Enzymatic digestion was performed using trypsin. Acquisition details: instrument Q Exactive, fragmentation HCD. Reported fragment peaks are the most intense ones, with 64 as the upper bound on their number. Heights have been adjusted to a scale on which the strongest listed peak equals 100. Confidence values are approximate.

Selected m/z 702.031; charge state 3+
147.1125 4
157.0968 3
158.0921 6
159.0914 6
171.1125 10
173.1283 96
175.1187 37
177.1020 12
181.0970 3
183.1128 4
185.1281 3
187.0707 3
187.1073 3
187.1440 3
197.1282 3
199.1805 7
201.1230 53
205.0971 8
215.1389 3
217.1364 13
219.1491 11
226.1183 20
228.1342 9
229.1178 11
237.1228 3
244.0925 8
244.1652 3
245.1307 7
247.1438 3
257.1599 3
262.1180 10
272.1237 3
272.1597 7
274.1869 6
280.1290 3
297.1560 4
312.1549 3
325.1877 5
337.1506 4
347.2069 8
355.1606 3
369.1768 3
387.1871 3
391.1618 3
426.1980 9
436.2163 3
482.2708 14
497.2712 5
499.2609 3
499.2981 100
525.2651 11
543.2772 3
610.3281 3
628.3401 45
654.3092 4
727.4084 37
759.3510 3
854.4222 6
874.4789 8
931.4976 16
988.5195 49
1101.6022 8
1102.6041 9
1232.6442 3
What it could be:
- SLADGVESIMLGGFVEPQVR [99%]
Modifications: none
Intensity explained: 91%
Cleavages seen: 15 of 19
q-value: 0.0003
Order not fixed by the main ion series: S1-L2, G5-V6, E7-S8, P17-Q18
Marked peaks: 175.1187 is y1 +R, 274.1869 is y2 +V, 499.2981 is y4 +PQ, 628.3401 is y5 +E, 727.4084 is y6 +V, 874.4789 is y7 +F, 931.4976 is y8 +G, 988.5195 is y9 +G, 1101.6022 is y10 +L, 1232.6442 is y11 +M, 201.1230 is b2 +SL, 272.1597 is b3 +A, 387.1871 is b4 +D, 543.2772 is b6 +GV, 759.3510 is b8 +ES, 158.0921 is y1-NH3, 257.1599 is y2-NH3, 482.2708 is y4-NH3, 610.3281 is y5-H2O, 183.1128 is b2-H2O, 369.1768 is b4-H2O, 426.1980 is b5-H2O, 525.2651 is b6-H2O, 654.3092 is b7-H2O, 854.4222 is b9-H2O, 173.1283 is a2, 244.1652 is a3, 157.0968 is internal GV, 171.1125 is internal LG, 177.1020 is internal GF-CO, 185.1281 is internal LA, 187.0707 is internal AD, 205.0971 is internal GF, 217.1364 is internal IM-CO, 219.1491 is internal FV-CO, 226.1183 is internal PQ, 228.1342 is internal QV, 229.1178 is internal VE, 244.0925 is internal ADG, 245.1307 is internal IM, 247.1438 is internal FV, 262.1180 is internal GGF, 272.1237 is internal DGV, 325.1877 is internal PQV, 337.1506 is internal EPQ-H2O, 355.1606 is internal EPQ, 1102.6041 is y10 M+1